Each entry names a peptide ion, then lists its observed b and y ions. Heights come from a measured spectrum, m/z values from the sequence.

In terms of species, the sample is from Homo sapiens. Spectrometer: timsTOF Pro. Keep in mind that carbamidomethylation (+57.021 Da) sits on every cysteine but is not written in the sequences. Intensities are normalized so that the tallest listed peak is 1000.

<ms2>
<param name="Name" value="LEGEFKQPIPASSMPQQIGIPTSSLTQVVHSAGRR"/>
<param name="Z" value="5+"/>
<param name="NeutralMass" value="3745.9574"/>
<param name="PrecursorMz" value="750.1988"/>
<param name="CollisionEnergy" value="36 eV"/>
<mzs>391.723 441.257 465.240 505.286 521.782 570.308 576.266 612.352 655.868 699.384 704.361 749.908 798.434 832.420 854.976 883.487 929.473 940.029 991.506 1004.058 1020.017 1042.557 1116.614 1262.641 1304.685</mzs>
<intensities>827 1000 633 433 593 947 333 573 707 540 507 473 700 487 507 480 673 447 767 613 553 253 380 547 680</intensities>
<label>"y7^2" "y8^2" "b8^2" "y9^2" "b9^2" "b10^2" "b5" "y11^2" "y12^2" "y13^2" "b6" "y14^2" "y15^2" "b7" "y16^2" "y17^2" "b8" "y18^2" "b18^2" "y19^2" "b19^2" "b9" "y21^2" "b24^2" "y25^2"</label>
</ms2>

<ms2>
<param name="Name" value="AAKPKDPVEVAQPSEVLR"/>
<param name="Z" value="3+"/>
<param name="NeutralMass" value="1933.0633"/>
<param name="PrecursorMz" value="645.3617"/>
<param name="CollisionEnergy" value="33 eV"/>
<mzs>350.703 404.240 468.761 518.295 553.814 603.346 617.843 700.399 828.457 899.495 936.515 998.563 1106.620</mzs>
<intensities>426 322 426 1000 371 262 490 381 584 416 505 248 45</intensities>
<label>"y6^2" "b8^2" "b9^2" "b10^2" "b11^2" "y5" "b12^2" "y6" "y7" "y8" "b9" "y9" "b11"</label>
</ms2>

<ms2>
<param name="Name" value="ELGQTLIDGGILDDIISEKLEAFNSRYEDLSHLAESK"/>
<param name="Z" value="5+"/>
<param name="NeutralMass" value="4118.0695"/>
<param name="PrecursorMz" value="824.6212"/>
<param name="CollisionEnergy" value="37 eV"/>
<mzs>243.134 363.187 428.214 434.225 442.745 529.262 547.309 642.346 724.362 755.430 824.900 870.457 884.484 984.500 998.474 999.511 1119.063 1128.553 1183.585 1227.101 1283.643</mzs>
<intensities>618 82 509 473 500 536 291 782 82 1000 882 82 746 82 491 82 536 336 646 436 563</intensities>
<label>"b2" "y3" "b4" "y4" "y8^2" "b5" "y5" "b6" "y12^2" "b7" "y14^2" "b8" "y8" "b10" "y17^2" "y9" "y19^2" "y10" "y20^2" "y21^2" "y22^2"</label>
</ms2>

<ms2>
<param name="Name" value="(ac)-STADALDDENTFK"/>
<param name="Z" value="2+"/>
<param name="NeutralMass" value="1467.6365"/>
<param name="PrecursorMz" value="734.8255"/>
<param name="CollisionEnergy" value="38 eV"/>
<mzs>395.229 417.162 488.199 509.272 753.341 868.368 981.452 1052.490 1167.516 1238.554</mzs>
<intensities>844 602 617 594 391 1000 539 523 883 523</intensities>
<label>"y3" "b4" "b5" "y4" "y6" "y7" "y8" "y9" "y10" "y11"</label>
</ms2>

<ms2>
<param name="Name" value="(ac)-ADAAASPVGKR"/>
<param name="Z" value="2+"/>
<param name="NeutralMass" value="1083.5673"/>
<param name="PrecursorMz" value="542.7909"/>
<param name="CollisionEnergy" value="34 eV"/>
<mzs>300.119 360.235 371.156 459.304 556.357 643.389 714.426 785.463 856.500 971.527</mzs>
<intensities>640 512 587 808 390 756 1000 907 407 343</intensities>
<label>"b3" "y3" "b4" "y4" "y5" "y6" "y7" "y8" "y9" "y10"</label>
</ms2>

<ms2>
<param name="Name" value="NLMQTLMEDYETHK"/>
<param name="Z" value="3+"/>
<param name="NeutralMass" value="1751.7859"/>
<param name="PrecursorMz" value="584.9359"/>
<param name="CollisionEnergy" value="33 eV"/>
<mzs>284.172 359.175 385.219 526.721 588.281 677.325 792.352 921.395 1052.435 1165.519 1266.567</mzs>
<intensities>738 1000 841 595 333 651 548 595 603 492 460</intensities>
<label>"y2" "b3" "y3" "y8^2" "b5" "y5" "y6" "y7" "y8" "y9" "y10"</label>
</ms2>